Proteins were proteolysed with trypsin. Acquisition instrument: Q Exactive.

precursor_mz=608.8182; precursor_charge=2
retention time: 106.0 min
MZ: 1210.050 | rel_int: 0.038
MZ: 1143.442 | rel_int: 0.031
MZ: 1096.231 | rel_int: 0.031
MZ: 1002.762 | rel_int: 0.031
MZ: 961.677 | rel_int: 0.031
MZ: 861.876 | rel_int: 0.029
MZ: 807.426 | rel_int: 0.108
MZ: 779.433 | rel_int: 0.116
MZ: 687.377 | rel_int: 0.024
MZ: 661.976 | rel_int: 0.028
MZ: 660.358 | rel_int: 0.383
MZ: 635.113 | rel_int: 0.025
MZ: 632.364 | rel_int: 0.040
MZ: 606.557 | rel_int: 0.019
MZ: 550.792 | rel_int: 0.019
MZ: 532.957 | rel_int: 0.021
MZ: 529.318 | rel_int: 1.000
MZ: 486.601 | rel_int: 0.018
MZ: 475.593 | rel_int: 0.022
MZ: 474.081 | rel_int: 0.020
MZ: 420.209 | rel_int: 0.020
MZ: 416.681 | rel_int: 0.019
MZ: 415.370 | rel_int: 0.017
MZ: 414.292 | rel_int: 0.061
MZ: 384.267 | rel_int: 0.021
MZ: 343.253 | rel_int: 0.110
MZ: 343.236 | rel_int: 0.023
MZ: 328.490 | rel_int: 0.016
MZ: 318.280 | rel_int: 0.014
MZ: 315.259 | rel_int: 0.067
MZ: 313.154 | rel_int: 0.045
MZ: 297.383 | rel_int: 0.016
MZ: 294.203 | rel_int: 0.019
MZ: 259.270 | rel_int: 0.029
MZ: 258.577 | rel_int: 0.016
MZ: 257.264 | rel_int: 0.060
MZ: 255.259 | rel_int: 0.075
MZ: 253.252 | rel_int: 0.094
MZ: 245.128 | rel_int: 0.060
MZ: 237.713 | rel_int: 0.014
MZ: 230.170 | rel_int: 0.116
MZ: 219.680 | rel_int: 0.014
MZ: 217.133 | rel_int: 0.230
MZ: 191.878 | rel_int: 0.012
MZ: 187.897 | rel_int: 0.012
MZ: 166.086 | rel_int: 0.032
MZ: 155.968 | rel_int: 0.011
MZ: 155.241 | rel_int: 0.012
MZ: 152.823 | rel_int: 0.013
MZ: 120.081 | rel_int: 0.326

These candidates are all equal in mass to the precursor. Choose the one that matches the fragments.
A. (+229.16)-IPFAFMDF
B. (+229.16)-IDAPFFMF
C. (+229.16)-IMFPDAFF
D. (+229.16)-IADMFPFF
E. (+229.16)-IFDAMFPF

Answer D: (+229.16)-IADMFPFF.

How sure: 0.99
Annotated peaks:
529.318 → b3+
660.358 → b4+
120.081 → Imm-F
217.133 → int. FP-CO
230.170 → intact tag
779.433 → a5+
343.253 → b1+
807.426 → b5+
315.259 → a1+
414.292 → b2+
245.128 → int. FP
313.154 → y2+
632.364 → a4+
166.086 → y1+